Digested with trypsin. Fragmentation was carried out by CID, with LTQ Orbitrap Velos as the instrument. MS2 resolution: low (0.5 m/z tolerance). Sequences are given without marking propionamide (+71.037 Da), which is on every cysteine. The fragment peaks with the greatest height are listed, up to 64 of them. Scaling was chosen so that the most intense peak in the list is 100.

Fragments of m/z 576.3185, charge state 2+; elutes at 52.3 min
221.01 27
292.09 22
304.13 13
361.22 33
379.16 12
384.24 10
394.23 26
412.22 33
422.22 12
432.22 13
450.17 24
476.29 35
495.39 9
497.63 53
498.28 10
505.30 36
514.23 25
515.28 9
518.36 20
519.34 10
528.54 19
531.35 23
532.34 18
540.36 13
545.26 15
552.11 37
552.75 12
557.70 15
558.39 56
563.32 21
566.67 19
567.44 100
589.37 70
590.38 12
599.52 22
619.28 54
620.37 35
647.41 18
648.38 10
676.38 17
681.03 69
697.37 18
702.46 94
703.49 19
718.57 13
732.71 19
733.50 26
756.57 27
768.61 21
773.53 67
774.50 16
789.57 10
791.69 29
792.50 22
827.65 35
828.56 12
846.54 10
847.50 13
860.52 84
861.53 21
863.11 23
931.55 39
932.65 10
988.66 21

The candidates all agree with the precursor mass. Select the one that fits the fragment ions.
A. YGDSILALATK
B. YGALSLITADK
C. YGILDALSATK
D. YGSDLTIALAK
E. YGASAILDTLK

Choice E (YGASAILDTLK). For the b and y ions, the match counts are 4 for A, 6 for B, 5 for C, 4 for D and 15 for E.

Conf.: 99%
Fragment matches: 361.22: y3, 476.29: y4, 589.37: y5, 702.46: y6, 773.53: y7, 860.52: y8, 931.55: y9, 988.66: y10, 221.01: b2, 292.09: b3, 379.16: b4, 450.17: b5, 563.32: b6, 676.38: b7, 432.22: b5-H2O, 545.26: b6-H2O, 567.44: p-H2O++, 590.38: y5 iso1, 703.49: y6 iso1, 774.50: y7 iso1, 861.53: y8 iso1, 932.65: y9 iso1